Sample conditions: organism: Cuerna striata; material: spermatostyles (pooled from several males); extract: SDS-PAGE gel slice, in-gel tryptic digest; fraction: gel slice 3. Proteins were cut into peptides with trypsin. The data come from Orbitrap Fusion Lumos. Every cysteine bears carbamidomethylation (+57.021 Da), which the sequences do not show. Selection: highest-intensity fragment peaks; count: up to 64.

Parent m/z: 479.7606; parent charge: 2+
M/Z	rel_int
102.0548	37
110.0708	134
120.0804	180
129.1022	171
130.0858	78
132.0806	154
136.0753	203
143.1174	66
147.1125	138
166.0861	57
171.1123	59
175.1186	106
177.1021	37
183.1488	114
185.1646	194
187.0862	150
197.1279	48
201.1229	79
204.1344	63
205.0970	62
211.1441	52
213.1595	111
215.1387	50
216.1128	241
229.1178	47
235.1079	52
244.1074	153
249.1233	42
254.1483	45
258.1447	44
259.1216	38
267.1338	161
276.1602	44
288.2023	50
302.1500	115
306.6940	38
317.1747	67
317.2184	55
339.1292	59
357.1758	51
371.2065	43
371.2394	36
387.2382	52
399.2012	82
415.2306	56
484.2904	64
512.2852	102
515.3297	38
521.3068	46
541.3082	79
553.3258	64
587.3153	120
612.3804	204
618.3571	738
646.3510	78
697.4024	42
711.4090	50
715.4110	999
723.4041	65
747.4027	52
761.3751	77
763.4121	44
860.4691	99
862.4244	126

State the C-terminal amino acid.
Lysine, K.

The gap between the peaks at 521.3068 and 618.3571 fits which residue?
Taking the difference yields 97.0503, in agreement with proline (P), residue mass 97.0528.

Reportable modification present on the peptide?
The answer is no.

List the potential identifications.
GWPPGFIGK
Assignment confidence: 99%

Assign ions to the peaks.
mz,ion
120.0804,imm F
129.1022,y1-H2O
130.0858,y1-NH3
147.1125,y1
204.1344,y2
216.1128,a2
244.1074,b2
302.1500,int. PGF
317.2184,y3
399.2012,int. PPGF
415.2306,int. PGFI
512.2852,int. PPGFI
521.3068,y5
618.3571,y6
715.4110,y7

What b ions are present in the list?
b2.

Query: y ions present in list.
y1, y2, y3, y5, y6 and y7.

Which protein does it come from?
DUF4776 domain-containing protein (g.28630, A0A1B6FYN2, Cuerna arida), residues 514 to 522.

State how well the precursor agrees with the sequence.
A theoretical m/z of 479.7609 puts the error at -0.6 ppm.